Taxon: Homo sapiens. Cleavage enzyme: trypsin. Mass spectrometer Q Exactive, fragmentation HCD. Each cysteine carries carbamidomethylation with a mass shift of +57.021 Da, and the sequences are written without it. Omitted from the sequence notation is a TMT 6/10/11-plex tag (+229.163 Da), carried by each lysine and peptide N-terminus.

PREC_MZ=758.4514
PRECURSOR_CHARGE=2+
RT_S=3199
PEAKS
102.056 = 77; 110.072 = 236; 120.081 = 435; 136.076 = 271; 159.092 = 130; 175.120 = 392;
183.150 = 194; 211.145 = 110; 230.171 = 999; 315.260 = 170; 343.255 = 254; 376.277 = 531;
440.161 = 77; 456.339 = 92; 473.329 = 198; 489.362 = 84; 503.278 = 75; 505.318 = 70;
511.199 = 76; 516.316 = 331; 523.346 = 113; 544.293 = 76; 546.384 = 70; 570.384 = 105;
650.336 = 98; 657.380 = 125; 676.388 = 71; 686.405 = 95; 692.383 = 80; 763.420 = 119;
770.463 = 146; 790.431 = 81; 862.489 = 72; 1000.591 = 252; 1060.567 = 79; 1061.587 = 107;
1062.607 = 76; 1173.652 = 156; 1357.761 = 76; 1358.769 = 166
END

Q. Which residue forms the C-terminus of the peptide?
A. The residue is arginine (R).

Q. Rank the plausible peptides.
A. ILNTTLDLLDR
How sure: near certain

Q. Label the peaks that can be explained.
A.
ion	m/z
y1	175.120
whole tag	230.171
a1	315.260
b1	343.255
b2	456.339
y4	516.316
b3	570.384
b7	1000.591
y9	1060.567
y10	1173.652